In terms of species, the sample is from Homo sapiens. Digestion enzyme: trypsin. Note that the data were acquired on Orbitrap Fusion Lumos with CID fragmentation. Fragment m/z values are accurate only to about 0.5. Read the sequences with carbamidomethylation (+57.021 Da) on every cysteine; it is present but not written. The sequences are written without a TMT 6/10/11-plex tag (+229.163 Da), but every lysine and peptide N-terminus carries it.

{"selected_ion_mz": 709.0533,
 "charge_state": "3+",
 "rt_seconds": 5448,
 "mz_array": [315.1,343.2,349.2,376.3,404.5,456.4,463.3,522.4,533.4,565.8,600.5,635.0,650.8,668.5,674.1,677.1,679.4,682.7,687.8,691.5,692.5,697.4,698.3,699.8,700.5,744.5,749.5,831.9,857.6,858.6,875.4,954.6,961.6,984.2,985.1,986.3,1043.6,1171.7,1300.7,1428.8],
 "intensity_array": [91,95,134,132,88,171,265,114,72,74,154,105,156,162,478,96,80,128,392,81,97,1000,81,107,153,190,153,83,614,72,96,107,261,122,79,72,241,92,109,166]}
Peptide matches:
1. SLAENIWQEQPHSK: 99%
Molecular formula: C89[13C]8H151N23[15N]2O28 | Calculated mass: 2124.1369 Da | Precursor mass error: +0.5 ppm | Matched intensity: 59% | Bond coverage: 9 of 13 | Precursor neutral mass: 2124.138 Da | Peptide ends: one end was not made by the enzyme
Explained peaks:
y4: 697.4
b6: 857.6
y2: 463.3
b7: 1043.6
b5: 744.5
b10: 1428.8
b9^2: 650.8
y3: 600.5
y4^2: 349.2
y1: 376.3
b7^2: 522.4
b9: 1300.7
y6: 954.6
y8^2: 635.0
b13^2: 875.4
b8: 1171.7
b12^2: 831.9
y4 13C: 698.3
y9^2: 691.5
y4-H2O: 679.4
b6 13C: 858.6